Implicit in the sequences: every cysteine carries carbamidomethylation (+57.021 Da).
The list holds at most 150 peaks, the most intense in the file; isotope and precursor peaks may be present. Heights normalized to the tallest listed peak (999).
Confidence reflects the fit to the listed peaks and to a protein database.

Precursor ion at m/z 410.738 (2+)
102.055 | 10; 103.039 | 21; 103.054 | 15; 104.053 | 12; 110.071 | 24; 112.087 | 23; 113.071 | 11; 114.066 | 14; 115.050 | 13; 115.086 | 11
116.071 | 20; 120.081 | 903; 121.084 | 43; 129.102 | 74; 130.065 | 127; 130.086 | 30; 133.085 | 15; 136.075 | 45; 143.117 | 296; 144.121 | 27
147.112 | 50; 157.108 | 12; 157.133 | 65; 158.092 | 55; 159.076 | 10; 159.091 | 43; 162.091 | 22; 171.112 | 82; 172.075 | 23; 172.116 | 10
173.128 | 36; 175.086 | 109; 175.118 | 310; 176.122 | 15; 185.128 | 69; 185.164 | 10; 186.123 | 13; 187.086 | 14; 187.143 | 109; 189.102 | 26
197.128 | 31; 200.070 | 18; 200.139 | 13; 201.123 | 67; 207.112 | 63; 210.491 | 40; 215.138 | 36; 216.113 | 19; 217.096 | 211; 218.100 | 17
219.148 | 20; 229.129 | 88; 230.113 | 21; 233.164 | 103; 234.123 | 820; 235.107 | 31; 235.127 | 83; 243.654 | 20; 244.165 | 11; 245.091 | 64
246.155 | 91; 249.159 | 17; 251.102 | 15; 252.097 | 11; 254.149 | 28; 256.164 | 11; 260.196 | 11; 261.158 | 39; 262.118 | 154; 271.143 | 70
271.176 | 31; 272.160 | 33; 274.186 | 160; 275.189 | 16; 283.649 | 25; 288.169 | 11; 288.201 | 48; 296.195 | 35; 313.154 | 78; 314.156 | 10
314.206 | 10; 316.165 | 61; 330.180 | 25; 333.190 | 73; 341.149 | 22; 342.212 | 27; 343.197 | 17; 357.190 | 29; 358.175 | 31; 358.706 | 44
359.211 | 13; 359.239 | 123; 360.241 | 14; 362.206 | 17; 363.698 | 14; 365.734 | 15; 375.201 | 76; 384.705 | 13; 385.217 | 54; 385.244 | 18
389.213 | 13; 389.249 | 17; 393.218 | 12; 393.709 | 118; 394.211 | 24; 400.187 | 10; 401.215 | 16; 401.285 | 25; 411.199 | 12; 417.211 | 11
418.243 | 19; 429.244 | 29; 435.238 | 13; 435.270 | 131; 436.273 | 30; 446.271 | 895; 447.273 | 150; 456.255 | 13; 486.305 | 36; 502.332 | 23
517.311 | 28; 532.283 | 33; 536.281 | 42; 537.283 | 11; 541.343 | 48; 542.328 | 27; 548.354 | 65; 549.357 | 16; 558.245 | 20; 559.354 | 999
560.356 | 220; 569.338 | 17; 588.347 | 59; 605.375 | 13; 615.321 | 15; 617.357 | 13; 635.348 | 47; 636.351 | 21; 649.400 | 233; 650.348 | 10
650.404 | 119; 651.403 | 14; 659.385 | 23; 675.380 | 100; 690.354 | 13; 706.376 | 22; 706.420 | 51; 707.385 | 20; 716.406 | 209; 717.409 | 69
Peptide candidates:
1) NFLSLAR (prob. 0.99)
Modifications: none; Molecular formula: C37H61N11O10; Matched intensity: 56%; Bonds covered: 6 of 6; Precursor neutral mass: 819.461 Da; Order taken from the database: none
Peak identities: imm. R-17 (112.087) | imm. F (120.081) | imm. F isotope (121.084) | y1-18 (157.108) | int(LA-28) (157.133) | y1-17 (158.092) | int(LS-28) (173.128) | y1 (175.118) | y1 isotope (176.122) | int(LA) (185.128) | int(LS) (201.123) | y2-17 (229.129) | int(FL-28) (233.164) | a2 (234.123) | a2 isotope (235.127) | b2-17 (245.091) | y2 (246.155) | int(FL) (261.158) | b2 (262.118) | y5-18^2+ (271.176) | int(LSL-18) (296.195) | int(LSL) (314.206) | y3-17 (342.212) | b3-18 (357.190) | b3-17 (358.175) | y3 (359.239) | y3 isotope (360.241) | b3 (375.201) | y4-17 (429.244) | y4 (446.271) | y4 isotope (447.273) | y5-18 (541.343) | y5-17 (542.328) | y5 (559.354) | y5 isotope (560.356) | y6 (706.420)
Apparently also in the isolation window: AVTIFIR (2+), giving b2 (171.112) | b3 (272.160) | y2 (288.201) | b4 (385.244) | y3 (435.270) | y4 (548.354) | y5 (649.400)

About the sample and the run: Source organism: Actinia fragacea. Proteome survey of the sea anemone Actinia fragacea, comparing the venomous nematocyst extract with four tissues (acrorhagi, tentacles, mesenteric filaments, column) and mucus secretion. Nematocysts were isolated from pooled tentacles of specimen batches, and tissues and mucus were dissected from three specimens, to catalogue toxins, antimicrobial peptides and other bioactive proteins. Experimental condition: material: nematocysts; extract: SDT buffer protein extract, trypsin digest. The proteins were cleaved with trypsin. Instrument used: Q Exactive HF.